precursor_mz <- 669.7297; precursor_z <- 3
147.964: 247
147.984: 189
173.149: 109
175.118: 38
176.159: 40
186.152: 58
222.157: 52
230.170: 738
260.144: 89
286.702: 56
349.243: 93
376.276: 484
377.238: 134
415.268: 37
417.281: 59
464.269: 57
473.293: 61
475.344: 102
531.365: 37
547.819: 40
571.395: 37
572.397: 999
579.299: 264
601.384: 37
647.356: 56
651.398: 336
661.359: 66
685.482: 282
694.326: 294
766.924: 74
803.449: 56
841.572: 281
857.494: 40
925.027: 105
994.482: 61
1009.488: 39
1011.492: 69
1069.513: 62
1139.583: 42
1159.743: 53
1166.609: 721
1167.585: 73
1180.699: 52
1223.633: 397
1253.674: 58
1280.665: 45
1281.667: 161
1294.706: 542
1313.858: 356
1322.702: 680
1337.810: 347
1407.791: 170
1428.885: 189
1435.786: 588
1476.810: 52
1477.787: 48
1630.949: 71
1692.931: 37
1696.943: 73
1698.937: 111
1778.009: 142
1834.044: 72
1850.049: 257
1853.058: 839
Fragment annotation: y1 = 376.276, y2 = 475.344, y3 = 572.397, y3^2+ = 286.702, y4 = 685.482, y6 = 841.572, y8 = 1313.858, y9 = 1428.885, y11 = 1630.949, b1 = 377.238, b2 = 464.269, b3 = 579.299, b4 = 694.326, b6 = 1166.609, b7 = 1223.633, b8 = 1322.702, b9 = 1435.786, b10^2+ = 766.924, a1 = 349.243, a8 = 1294.706, a9 = 1407.791, internal-DK[+229.1629] = 473.293, cleaved tag = 230.170
Proposed sequence: [+229.1629]-FSDDK[+229.1629]DGVLPVK[+229.1629]
Estimated probability: 99%
Alternatives: none close
Elemental formula: C83[13C]12H154N17[15N]3O26 | Calculated mass: 2006.1657 Da | Matched intensity: 63% | Bond coverage: 10 of 11 | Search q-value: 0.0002 | Measured neutral mass: 2006.167 Da | Residues whose order the peaks leave open: K5-D6

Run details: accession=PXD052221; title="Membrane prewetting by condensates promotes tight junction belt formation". The sample analysed here came from Canis lupus familiaris. Sample conditions: strain: MDCK-II. The proteins underwent trypsin digestion. Which instrument? Orbitrap Fusion Lumos.